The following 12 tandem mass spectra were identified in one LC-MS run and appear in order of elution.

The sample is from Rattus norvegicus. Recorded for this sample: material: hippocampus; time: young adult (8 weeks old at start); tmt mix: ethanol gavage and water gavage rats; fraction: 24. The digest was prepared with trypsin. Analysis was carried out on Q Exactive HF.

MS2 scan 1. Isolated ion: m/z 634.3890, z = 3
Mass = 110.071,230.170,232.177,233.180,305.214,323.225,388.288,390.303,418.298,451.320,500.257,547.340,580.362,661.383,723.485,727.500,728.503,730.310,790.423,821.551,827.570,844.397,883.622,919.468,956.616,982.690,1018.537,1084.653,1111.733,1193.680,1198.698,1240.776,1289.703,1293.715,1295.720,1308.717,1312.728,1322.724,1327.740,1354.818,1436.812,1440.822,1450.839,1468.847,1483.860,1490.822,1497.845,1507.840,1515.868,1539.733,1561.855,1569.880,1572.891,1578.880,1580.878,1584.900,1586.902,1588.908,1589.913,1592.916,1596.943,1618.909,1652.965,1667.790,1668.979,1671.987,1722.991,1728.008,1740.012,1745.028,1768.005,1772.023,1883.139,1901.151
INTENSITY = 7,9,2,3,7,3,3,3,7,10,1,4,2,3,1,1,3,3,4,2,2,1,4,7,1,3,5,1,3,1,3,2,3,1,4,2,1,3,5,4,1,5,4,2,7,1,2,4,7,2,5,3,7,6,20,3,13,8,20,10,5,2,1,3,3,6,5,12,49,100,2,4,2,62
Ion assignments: 451.320 (y1+); 883.622 (y2+); 982.690 (y3+); 1111.733 (y4+); 1240.776 (y5+); 1354.818 (y6+); 1483.860 (y7+); 418.298 (b1+); 547.340 (b2+); 661.383 (b3+); 790.423 (b4+); 919.468 (b5+); 1018.537 (b6+); 1450.839 (b7+); 390.303 (a1+); 1901.151 (precursor+); 305.214 (tag ion)
Best candidate: (+304.21)-IENEEVK(+304.21)K(+304.21) - strong

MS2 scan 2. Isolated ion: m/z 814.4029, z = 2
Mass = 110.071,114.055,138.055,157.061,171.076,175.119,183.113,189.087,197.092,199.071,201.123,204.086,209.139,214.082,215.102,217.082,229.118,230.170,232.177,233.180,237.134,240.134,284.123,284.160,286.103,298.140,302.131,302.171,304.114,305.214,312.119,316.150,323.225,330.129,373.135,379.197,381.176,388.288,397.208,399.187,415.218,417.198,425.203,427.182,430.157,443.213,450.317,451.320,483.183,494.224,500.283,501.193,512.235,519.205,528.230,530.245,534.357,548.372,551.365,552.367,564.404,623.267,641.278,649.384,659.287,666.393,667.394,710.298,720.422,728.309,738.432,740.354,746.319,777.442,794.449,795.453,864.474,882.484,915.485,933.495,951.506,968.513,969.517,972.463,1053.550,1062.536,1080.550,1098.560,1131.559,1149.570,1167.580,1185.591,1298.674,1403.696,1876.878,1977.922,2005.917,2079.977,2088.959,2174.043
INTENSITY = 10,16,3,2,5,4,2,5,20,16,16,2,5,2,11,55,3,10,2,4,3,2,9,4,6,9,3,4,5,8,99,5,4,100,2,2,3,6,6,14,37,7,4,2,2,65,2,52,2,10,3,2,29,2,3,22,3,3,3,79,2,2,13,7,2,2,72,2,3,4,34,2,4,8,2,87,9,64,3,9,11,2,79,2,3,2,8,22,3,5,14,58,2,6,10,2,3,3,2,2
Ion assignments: 451.320 (y1+); 552.367 (y2+); 667.394 (y3+); 738.432 (y4+); 795.453 (y5+); 882.484 (y6+); 969.517 (y7+); 1098.560 (y8+); 1185.591 (y9+); 1298.674 (y10+); 114.055 (b1+); 215.102 (b2+); 330.129 (b3+); 443.213 (b4+); 530.245 (b5+); 659.287 (b6+); 746.319 (b7+); 534.357 (y2-H2O+); 649.384 (y3-H2O+); 720.422 (y4-H2O+); 777.442 (y5-H2O+); 864.474 (y6-H2O+); 951.506 (y7-H2O+); 1080.550 (y8-H2O+); 1167.580 (y9-H2O+); 197.092 (b2-H2O+); 312.119 (b3-H2O+); 425.203 (b4-H2O+); 512.235 (b5-H2O+); 641.278 (b6-H2O+); 728.309 (b7-H2O+); 302.131 (a3+); 415.218 (a4+); 183.113 (internal IS-H2O); 189.087 (internal TD-CO); 199.071 (internal TD-H2O); 201.123 (internal IS); 217.082 (internal TD); 229.118 (internal DI); 286.103 (internal SES-H2O); 298.140 (internal DIS-H2O); 304.114 (internal SES); 316.150 (internal DIS); 417.198 (internal TDIS); 305.214 (tag ion)
Best candidate: (+42.01)-ATDISESSGADTK(+304.21) - very strong

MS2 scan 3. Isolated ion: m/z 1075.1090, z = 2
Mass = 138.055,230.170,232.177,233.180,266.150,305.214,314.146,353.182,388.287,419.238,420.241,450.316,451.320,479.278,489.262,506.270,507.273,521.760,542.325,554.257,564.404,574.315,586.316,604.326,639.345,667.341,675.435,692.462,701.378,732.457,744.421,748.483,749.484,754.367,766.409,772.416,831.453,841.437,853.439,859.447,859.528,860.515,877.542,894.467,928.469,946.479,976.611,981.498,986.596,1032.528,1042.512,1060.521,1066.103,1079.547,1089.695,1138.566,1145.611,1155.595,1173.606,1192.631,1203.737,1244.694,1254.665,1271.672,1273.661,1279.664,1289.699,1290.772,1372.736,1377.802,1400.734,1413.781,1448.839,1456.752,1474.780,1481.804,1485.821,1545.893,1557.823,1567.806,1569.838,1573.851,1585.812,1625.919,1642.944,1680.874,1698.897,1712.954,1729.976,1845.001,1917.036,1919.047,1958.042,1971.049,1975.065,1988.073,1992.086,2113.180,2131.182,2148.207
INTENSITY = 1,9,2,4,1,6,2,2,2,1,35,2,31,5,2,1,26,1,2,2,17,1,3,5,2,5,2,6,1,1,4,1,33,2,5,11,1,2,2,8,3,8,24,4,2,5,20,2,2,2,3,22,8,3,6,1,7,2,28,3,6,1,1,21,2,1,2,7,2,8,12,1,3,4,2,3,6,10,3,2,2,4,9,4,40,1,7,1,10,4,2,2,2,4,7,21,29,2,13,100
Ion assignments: 451.320 (y1+); 564.404 (y2+); 692.462 (y3+); 749.484 (y4+); 877.542 (y5+); 976.611 (y6+); 1089.695 (y7+); 1203.737 (y8+); 1290.772 (y9+); 1377.802 (y10+); 1448.839 (y11+); 1545.893 (y12+); 1642.944 (y13+); 1729.976 (y14+); 420.241 (b1+); 507.273 (b2+); 604.326 (b3+); 701.378 (b4+); 772.416 (b5+); 859.447 (b6+); 946.479 (b7+); 1060.521 (b8+); 1173.606 (b9+); 1400.734 (b11+); 1585.812 (b13+); 1698.897 (b14+); 675.435 (y3-NH3+); 732.457 (y4-NH3+); 860.515 (y5-NH3+); 1625.919 (y13-NH3+); 1712.954 (y14-NH3+); 489.262 (b2-H2O+); 586.316 (b3-H2O+); 841.437 (b6-H2O+); 928.469 (b7-H2O+); 1042.512 (b8-H2O+); 1155.595 (b9-H2O+); 1254.665 (b10-H2O+); 1567.806 (b13-H2O+); 1680.874 (b14-H2O+); 479.278 (a2+); 744.421 (a5+); 831.453 (a6+); 1032.528 (a8+); 1145.611 (a9+); 1372.736 (a11+); 1557.823 (a13+); 1066.103 (precursor-H2O++); 266.150 (internal PPA); 314.146 (internal QGQ); 353.182 (internal SPPA); 554.257 (internal PPASSN); 305.214 (tag ion)
Best candidate: (+304.21)-DSPPASSNIVQGQIK(+304.21) - very strong

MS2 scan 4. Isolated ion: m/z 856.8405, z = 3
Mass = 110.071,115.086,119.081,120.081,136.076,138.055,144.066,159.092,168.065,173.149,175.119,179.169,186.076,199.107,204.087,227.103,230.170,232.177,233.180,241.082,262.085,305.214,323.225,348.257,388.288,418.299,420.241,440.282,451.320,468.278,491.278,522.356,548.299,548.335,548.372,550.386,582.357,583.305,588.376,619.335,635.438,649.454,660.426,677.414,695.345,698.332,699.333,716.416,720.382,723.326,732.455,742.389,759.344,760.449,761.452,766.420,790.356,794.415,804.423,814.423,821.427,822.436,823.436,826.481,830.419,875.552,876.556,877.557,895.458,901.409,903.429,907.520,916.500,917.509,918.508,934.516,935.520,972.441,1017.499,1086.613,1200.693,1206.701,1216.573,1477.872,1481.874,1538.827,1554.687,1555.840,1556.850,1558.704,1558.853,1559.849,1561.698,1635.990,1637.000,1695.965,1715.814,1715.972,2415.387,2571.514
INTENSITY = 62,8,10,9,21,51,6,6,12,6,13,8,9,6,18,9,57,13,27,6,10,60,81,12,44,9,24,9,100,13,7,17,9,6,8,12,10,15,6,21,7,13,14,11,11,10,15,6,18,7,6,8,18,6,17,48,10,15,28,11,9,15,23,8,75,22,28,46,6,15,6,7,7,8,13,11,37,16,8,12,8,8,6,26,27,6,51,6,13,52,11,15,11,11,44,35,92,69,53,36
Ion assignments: 451.320 (y1+); 550.386 (y2+); 649.454 (y3+); 875.552 (y5+); 420.241 (b1+); 491.278 (b2+); 548.299 (b3+); 619.335 (b4+); 720.382 (b5+); 821.427 (b6+); 934.516 (b7+); 916.500 (b7-H2O+); 305.214 (tag ion); 917.509 (b7-H2O+ isotope)
Best candidate: (+304.21)-DAGATTIPETK(+304.21)PEVVK(+304.21) - strong

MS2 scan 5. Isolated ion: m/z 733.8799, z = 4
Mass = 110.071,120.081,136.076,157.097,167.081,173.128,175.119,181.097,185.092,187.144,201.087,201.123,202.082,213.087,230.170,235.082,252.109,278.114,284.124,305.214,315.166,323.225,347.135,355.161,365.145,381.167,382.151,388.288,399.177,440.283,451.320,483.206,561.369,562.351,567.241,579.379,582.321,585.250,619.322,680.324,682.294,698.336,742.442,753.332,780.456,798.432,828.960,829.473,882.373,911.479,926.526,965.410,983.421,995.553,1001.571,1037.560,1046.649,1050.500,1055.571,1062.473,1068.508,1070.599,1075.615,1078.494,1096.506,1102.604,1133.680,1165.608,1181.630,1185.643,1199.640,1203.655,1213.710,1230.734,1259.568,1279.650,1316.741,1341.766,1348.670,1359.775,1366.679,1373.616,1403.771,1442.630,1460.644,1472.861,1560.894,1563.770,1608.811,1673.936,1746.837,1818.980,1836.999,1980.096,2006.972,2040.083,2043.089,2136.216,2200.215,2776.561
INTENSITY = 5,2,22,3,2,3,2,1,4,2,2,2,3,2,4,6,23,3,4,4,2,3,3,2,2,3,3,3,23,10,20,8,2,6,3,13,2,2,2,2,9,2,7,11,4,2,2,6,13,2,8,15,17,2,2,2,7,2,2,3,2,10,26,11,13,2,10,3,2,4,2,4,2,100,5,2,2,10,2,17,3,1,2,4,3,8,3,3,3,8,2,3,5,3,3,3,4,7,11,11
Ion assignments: 451.320 (y1+); 579.379 (y2+); 742.442 (y3+); 829.473 (y4+); 926.526 (y5+); 1055.571 (y6+); 1563.770 (b11+); 2006.972 (b15+); 561.369 (y2-H2O+); 562.351 (y2-NH3+); 1037.560 (y6-H2O+); 1746.837 (b13-H2O+); 110.071 (imm(H)); 120.081 (imm(F)); 136.076 (imm(Y)); 305.214 (tag ion)
Best candidate: (+304.21)-NHFPGEAETLYNSLEPSYQK(+304.21) - strong

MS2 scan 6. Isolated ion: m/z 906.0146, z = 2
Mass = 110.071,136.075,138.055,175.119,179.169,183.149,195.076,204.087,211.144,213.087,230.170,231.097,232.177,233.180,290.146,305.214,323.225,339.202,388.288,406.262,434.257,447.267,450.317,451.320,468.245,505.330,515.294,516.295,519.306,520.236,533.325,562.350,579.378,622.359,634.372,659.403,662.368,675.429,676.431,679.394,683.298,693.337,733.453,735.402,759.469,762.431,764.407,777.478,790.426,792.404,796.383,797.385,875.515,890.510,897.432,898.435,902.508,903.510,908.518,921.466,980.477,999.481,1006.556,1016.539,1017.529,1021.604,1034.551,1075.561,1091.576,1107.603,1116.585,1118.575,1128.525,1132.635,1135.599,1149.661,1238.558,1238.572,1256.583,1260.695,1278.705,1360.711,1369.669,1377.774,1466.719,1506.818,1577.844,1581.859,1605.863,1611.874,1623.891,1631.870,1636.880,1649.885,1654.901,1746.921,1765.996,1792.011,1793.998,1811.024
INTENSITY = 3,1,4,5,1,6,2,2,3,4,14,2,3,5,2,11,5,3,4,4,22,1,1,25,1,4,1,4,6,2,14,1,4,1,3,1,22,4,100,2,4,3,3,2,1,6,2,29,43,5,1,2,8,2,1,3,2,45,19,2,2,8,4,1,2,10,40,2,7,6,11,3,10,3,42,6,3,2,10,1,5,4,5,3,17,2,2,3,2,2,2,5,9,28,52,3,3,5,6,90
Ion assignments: 451.320 (y1+); 579.378 (y2+); 676.431 (y3+); 777.478 (y4+); 908.518 (y5+); 1021.604 (y6+); 1149.661 (y7+); 1278.705 (y8+); 1377.774 (y9+); 434.257 (b1+); 533.325 (b2+); 662.368 (b3+); 790.426 (b4+); 903.510 (b5+); 1034.551 (b6+); 1135.599 (b7+); 1360.711 (b9+); 562.350 (y2-NH3+); 659.403 (y3-NH3+); 759.469 (y4-H2O+); 890.510 (y5-H2O+); 1132.635 (y7-NH3+); 1260.695 (y8-H2O+); 1016.539 (b6-H2O+); 1017.529 (b6-NH3+); 1118.575 (b7-NH3+); 406.262 (a1+); 505.330 (a2+); 634.372 (a3+); 762.431 (a4+); 875.515 (a5+); 1006.556 (a6+); 1107.603 (a7+); 1811.024 (precursor+); 305.214 (tag ion)
Best candidate: (+304.21)-EVEQLMTPQK(+304.21) - very strong

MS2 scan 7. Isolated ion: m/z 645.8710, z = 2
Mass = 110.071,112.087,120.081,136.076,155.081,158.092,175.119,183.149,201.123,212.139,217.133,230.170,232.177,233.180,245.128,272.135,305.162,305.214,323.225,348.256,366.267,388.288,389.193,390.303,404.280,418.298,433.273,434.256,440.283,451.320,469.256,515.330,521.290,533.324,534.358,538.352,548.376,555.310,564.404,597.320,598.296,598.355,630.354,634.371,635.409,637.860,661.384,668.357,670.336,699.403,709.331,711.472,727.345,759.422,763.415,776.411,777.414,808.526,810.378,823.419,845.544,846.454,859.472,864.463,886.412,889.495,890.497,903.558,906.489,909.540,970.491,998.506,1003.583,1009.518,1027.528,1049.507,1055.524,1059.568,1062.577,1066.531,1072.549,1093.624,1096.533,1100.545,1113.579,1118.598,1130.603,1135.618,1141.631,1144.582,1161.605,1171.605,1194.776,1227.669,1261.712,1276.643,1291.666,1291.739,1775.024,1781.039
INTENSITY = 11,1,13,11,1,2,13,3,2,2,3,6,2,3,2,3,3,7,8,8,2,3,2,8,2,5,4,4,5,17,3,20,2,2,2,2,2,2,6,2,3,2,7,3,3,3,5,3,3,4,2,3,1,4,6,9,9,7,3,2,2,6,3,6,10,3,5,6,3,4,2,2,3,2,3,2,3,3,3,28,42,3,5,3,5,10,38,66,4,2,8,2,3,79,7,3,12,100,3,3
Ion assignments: 175.119 (y1+); 515.330 (y4+); 630.354 (y5+); 433.273 (b1+); 661.384 (b3+); 776.411 (b4+); 889.495 (b5+); 158.092 (y1-NH3+); 272.135 (y2-NH3+); 112.087 (imm(R-NH3)); 305.214 (tag ion)
Best candidate: (+304.21)-QLDDLLNR - strong

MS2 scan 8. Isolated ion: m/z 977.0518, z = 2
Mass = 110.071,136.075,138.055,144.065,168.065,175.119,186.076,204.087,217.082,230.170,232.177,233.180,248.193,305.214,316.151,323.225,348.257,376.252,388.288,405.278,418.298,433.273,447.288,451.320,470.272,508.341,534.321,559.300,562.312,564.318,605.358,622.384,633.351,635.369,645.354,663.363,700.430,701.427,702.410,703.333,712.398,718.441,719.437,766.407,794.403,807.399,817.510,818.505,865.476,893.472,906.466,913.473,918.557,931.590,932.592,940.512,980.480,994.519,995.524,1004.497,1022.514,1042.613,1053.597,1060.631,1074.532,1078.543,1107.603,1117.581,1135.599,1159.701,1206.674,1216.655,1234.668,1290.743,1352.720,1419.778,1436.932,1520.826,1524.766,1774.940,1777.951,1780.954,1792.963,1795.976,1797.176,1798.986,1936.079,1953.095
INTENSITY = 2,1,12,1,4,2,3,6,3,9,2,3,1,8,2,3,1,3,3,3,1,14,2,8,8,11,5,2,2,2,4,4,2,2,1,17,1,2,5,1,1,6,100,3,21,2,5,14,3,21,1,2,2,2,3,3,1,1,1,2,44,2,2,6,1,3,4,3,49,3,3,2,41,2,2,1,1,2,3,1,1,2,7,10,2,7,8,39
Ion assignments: 451.320 (y1+); 508.341 (y2+); 622.384 (y3+); 719.437 (y4+); 818.505 (y5+); 931.590 (y6+); 1060.631 (y7+); 1159.701 (y8+); 1290.743 (y9+); 1419.778 (y10+); 1520.826 (y11+); 433.273 (b1+); 534.321 (b2+); 663.363 (b3+); 794.403 (b4+); 893.472 (b5+); 1022.514 (b6+); 1135.599 (b7+); 1234.668 (b8+); 605.358 (y3-NH3+); 701.427 (y4-H2O+); 702.410 (y4-NH3+); 1042.613 (y7-H2O+); 645.354 (b3-H2O+); 1004.497 (b6-H2O+); 1117.581 (b7-H2O+); 1216.655 (b8-H2O+); 405.278 (a1+); 635.369 (a3+); 766.407 (a4+); 865.476 (a5+); 994.519 (a6+); 1107.603 (a7+); 1206.674 (a8+); 1953.095 (precursor+); 305.214 (tag ion); 932.592 (y6+ isotope); 995.524 (a6+ isotope)
Best candidate: (+304.21)-QTEMVELVPNGK(+304.21) - very strong

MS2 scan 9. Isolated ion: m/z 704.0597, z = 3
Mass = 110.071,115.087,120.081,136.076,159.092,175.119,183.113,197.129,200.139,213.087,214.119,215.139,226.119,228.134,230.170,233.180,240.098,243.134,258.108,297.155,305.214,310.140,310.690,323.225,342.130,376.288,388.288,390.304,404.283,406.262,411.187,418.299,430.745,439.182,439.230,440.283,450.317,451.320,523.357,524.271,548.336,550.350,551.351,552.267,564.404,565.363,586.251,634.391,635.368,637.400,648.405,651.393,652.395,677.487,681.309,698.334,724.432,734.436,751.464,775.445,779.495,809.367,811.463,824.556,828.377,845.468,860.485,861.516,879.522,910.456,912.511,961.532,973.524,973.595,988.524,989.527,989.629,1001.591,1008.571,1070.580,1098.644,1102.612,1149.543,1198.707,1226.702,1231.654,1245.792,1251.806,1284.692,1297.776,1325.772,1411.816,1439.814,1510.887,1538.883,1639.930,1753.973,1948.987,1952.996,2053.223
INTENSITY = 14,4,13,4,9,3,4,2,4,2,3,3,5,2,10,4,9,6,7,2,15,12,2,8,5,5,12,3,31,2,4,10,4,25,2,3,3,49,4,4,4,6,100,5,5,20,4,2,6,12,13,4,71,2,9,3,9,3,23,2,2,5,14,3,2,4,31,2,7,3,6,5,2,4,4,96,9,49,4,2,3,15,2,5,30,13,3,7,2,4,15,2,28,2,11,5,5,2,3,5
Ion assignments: 451.320 (y1+); 565.363 (y2+); 652.395 (y3+); 751.464 (y4+); 879.522 (y5+); 1008.571 (y6+); 404.283 (b1+); 551.351 (b2+); 648.405 (b3+); 860.485 (b5+); 989.527 (b6+); 1102.612 (b7+); 1231.654 (b8+); 548.336 (y2-NH3+); 634.391 (y3-H2O+); 635.368 (y3-NH3+); 734.436 (y4-NH3+); 861.516 (y5-H2O+); 376.288 (a1+); 523.357 (a2+); 961.532 (a6+); 200.139 (internal QV-CO); 213.087 (internal PD); 215.139 (internal EI-CO); 228.134 (internal QV); 240.098 (internal EQ-H2O); 243.134 (internal EI); 258.108 (internal EQ); 310.140 (internal PPD); 342.130 (internal PDE); 439.182 (internal PPDE); 552.267 (internal PPDEI); 681.309 (internal PPDEIE); 120.081 (imm(F)); 305.214 (tag ion)
Best candidate: (+304.21)-VFPPDEIEQVSNK(+304.21) - very strong

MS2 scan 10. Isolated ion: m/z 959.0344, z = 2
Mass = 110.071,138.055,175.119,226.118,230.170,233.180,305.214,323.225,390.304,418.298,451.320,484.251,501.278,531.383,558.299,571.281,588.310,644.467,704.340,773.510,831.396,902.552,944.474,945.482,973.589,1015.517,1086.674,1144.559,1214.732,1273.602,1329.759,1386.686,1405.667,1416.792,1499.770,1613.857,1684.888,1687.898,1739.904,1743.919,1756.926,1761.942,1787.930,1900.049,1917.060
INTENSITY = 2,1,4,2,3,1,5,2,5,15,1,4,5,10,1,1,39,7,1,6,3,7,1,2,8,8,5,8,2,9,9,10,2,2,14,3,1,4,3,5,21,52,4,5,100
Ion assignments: 175.119 (y1+); 501.278 (y4+); 588.310 (y5+); 831.396 (y7+); 944.474 (y8+); 1015.517 (y9+); 1144.559 (y10+); 1273.602 (y11+); 1386.686 (y12+); 1499.770 (y13+); 418.298 (b1+); 531.383 (b2+); 644.467 (b3+); 773.510 (b4+); 902.552 (b5+); 973.589 (b6+); 1086.674 (b7+); 1214.732 (b8+); 1329.759 (b9+); 1416.792 (b10+); 484.251 (y4-NH3+); 571.281 (y5-NH3+); 390.304 (a1+); 1917.060 (precursor+); 226.118 (internal PQ); 305.214 (tag ion)
Best candidate: (+304.21)-LLLEEALQDSPQTR - very strong

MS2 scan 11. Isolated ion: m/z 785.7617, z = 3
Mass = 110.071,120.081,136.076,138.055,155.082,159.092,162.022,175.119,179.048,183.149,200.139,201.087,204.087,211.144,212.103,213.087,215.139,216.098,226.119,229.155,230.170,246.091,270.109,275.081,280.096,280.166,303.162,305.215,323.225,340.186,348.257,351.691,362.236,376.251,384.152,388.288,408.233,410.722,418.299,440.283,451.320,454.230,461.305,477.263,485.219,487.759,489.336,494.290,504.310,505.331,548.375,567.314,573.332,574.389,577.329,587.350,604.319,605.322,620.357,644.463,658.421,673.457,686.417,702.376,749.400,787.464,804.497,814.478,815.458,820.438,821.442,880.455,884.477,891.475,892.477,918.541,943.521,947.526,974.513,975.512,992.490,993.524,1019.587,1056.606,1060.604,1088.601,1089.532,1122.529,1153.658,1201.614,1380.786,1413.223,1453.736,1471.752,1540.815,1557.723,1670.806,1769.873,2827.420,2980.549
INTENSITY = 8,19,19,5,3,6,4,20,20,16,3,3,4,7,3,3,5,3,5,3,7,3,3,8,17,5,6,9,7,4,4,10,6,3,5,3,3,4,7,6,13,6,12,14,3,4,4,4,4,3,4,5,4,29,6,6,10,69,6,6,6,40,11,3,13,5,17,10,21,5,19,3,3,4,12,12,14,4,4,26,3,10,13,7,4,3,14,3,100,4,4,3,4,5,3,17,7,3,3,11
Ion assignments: 175.119 (y1+); 587.350 (y5+); 814.478 (y7+); 943.521 (y8+); 1056.606 (y9+); 1153.658 (y10+); 577.329 (y10++); 1380.786 (y12+); 1540.815 (y13+); 362.236 (b1+); 477.263 (b2+); 605.322 (b3+); 702.376 (b4+); 815.458 (b5+); 1089.532 (b7+); 787.464 (a5+); 340.186 (internal PIE); 454.230 (internal DQPL); 485.219 (internal PLC(+57.02)N); 567.314 (internal PIENI); 305.215 (tag ion)
Best candidate: (+304.21)-GDQPLC(+57.02)NIPIENILAVER - very strong

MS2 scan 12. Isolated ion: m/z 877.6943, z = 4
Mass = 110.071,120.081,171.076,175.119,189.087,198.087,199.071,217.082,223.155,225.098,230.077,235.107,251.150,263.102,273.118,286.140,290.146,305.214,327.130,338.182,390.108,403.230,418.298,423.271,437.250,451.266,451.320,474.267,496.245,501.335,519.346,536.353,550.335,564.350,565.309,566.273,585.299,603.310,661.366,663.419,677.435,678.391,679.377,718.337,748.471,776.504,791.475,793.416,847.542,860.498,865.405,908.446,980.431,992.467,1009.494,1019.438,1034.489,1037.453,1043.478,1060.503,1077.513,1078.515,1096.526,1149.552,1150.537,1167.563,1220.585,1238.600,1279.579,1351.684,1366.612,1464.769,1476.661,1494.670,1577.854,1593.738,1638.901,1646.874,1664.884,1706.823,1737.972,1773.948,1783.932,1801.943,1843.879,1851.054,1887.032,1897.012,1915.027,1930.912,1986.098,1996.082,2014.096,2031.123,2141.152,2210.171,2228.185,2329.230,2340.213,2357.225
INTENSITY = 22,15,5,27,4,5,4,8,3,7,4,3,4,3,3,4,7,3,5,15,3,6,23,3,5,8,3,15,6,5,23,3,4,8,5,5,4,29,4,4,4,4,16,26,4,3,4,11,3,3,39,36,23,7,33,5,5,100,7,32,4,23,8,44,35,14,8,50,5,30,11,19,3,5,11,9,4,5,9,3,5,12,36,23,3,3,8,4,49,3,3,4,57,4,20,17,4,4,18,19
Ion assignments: 175.119 (y1+); 290.146 (y2+); 403.230 (y3+); 474.267 (y4+); 603.310 (y5+); 718.337 (y6+); 865.405 (y7+); 980.431 (y8+); 1037.453 (y9+); 1150.537 (y10+); 1279.579 (y11+); 1366.612 (y12+); 1494.670 (y13+); 1593.738 (y14+); 1706.823 (y15+); 1843.879 (y16+); 1930.912 (y17+); 418.298 (b1+); 519.346 (b2+); 679.377 (b3+); 793.416 (b4+); 908.446 (b5+); 1009.494 (b6+); 1096.526 (b7+); 1167.563 (b8+); 1238.600 (b9+); 1351.684 (b10+); 1464.769 (b11+); 1577.854 (b12+); 1664.884 (b13+); 1801.943 (b14+); 1915.027 (b15+); 2014.096 (b16+); 273.118 (y2-NH3+); 585.299 (y5-H2O+); 1019.438 (y9-H2O+); 1476.661 (y13-H2O+); 501.335 (b2-H2O+); 661.366 (b3-H2O+); 992.467 (b6-NH3+); 1078.515 (b7-H2O+); 1149.552 (b8-H2O+); 1220.585 (b9-H2O+); 1646.874 (b13-H2O+); 1783.932 (b14-H2O+); 1897.012 (b15-H2O+); 1996.082 (b16-H2O+); 2340.213 (b19-H2O+); 1773.948 (a14+); 1887.032 (a15+); 1986.098 (a16+); 171.076 (internal TS-H2O); 189.087 (internal TS); 199.071 (internal DT-H2O); 217.082 (internal DT); 223.155 (internal HI-CO); 225.098 (internal SH); 230.077 (internal ND); 235.107 (internal DF-CO); 251.150 (internal HI); 263.102 (internal DF); 286.140 (internal IGD); 338.182 (internal ISH); 390.108 (internal C(+57.02)ND); 437.250 (internal SHIV); 451.266 (internal LISH); 110.071 (imm(H)); 120.081 (imm(F)); 305.214 (tag ion)
Best candidate: (+304.21)-LTC(+57.02)NDTSAALLISHIVQSEIGDFDEALDR - very strong